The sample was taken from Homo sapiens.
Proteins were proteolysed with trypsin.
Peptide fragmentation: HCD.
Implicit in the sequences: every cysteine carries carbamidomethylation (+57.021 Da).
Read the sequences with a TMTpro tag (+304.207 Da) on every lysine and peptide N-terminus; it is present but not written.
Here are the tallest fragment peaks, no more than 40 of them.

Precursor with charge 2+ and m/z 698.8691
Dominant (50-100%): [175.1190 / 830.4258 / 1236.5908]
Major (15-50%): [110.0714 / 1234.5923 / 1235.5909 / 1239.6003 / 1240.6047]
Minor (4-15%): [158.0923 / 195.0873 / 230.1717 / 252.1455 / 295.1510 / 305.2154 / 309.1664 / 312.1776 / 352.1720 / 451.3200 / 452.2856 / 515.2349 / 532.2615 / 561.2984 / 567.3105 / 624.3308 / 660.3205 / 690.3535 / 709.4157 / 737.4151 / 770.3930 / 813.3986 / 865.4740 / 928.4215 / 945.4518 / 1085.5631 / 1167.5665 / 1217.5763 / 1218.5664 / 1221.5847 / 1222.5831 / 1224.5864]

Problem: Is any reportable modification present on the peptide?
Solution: No reportable modification.

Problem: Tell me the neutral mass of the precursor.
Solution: The expression (m/z − 1.00728) × 2 evaluates to 1395.724 Da.

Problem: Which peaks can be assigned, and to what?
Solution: 110.0714 is imm. H, 158.0923 is y1-NH3, 175.1190 is y1, 195.0873 is internal-GH, 295.1510 is y2-NH3, 305.2154 is tag ion, 312.1776 is y2, 352.1720 is y3-NH3, 452.2856 is b1, 515.2349 is y4-NH3, 532.2615 is y4, 567.3105 is b2, 624.3308 is b3, 660.3205 is y5, 690.3535 is prec-NH3 2+, 709.4157 is a4, 737.4151 is b4, 813.3986 is y7-NH3, 830.4258 is y7, 865.4740 is b5, 928.4215 is y8-NH3, 945.4518 is y8, 1085.5631 is b7

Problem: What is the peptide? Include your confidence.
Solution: FDGLQYGHR (prob. 0.99)

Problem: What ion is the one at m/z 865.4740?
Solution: m/z: 865.4740 | Ion: b5 | Description: the first 5 residues (FDGLQ), charge 1+

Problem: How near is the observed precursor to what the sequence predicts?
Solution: The expected m/z is 698.8683, making the error +1.2 ppm.